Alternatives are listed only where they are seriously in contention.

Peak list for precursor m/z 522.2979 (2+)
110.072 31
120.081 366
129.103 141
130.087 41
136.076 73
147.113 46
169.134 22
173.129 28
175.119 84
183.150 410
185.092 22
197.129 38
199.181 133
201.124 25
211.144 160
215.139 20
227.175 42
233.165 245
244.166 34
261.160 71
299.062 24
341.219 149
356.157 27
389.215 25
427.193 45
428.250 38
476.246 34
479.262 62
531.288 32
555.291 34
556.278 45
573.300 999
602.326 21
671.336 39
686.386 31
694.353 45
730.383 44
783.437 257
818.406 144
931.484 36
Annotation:
imm F 120.081
y1-H2O 129.103
y1-NH3 130.087
y1 147.113
int(LP-CO) 183.150
int(PS) 185.092
y2-NH3 201.124
int(LP) 211.144
a2 233.165
b2 261.160
int(PSGN) 356.157
y4 389.215
int(PSGNA) 427.193
y5 476.246
y6-H2O 555.291
y6-NH3 556.278
y6 573.300
y7 686.386
y8 783.437
Peptide call: FLPIPSGNAK, confident
PTMs: none | Monoisotopic mass: 1042.5811 Da | Share of listed intensity explained: 73% | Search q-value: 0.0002 | Protein: Uncharacterized protein (Tb07.21H15.100, Q57XU2) | Taxon: Trypanosoma brucei | Precursor neutral mass: 1042.581 Da

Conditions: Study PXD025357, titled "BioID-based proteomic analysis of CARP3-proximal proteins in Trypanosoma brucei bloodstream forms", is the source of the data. organism=Trypanosoma brucei. Sample conditions: material: cells; time: bloodstream form. Protease for the digest: trypsin. The data come from Q Exactive. Fragment m/z values are singly charged equivalents where a charge could be assigned, and as recorded otherwise.